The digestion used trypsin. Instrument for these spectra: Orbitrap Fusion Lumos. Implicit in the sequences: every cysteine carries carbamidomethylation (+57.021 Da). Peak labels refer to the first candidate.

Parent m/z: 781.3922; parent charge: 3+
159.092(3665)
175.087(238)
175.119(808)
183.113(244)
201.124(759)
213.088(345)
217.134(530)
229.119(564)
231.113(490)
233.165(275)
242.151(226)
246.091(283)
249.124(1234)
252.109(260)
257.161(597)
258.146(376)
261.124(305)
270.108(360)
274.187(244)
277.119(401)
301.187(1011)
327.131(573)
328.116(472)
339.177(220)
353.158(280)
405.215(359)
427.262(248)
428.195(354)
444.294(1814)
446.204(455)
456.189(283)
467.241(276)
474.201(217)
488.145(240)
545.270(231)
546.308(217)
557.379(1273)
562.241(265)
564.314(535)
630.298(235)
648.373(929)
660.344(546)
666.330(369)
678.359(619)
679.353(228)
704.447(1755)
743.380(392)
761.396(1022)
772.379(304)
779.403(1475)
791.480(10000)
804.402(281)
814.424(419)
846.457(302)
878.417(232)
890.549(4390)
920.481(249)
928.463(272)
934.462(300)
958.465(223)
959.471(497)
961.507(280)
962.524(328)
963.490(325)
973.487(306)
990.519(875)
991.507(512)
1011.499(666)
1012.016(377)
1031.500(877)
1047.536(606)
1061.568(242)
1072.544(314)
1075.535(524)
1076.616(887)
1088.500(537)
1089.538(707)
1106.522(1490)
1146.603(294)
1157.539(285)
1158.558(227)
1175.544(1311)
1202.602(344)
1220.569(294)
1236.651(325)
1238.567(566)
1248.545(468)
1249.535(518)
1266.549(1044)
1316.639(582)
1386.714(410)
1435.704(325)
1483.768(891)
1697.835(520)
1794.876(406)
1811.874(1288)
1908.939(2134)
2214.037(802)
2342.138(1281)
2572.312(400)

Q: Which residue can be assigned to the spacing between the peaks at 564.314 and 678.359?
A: The peaks are 114.045 apart, matching asparagine (N) with residue mass 114.043.

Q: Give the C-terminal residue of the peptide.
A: Arginine, R.

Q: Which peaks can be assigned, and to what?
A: [(175.119, "y1 +R"), (274.187, "y2 +V"), (444.294, "y4 +GI"), (557.379, "y5 +L"), (704.447, "y6 +F"), (791.480, "y7 +S"), (890.549, "y8 +V"), (1076.616, "y9 +W"), (1236.651, "y10 +C"), (958.465, "y16++"), (229.119, "b2 +EV"), (427.262, "b4 +VV"), (564.314, "b5 +H"), (678.359, "b6 +N"), (779.403, "b7 +T"), (1106.522, "b10 +PDD"), (1266.549, "b11 +C"), (257.161, "y2-NH3"), (546.308, "b5-H2O"), (660.344, "b6-H2O"), (761.396, "b7-H2O"), (973.487, "b9-H2O"), (1088.500, "b10-H2O"), (1248.545, "b11-H2O"), (1249.535, "b11-NH3"), (1075.535, "b19-H2O++"), (201.124, "a2"), (213.088, "int(PD)"), (252.109, "int(HN)"), (328.116, "int(PDD)"), (353.158, "int(HNT)"), (405.215, "int(SFLG)"), (488.145, "int(PDDC)"), (159.092, "imm. W")]

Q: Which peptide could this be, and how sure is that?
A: EVVVHNTPDDCWVSFLGIVR
Match probability: 0.99
Runners-up: none found

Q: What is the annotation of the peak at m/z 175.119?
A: m/z 175.119 is identified as y1, representing the last residue (R), charge 1+.

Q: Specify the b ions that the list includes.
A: b2, b4, b5, b6, b7, b10 and b11.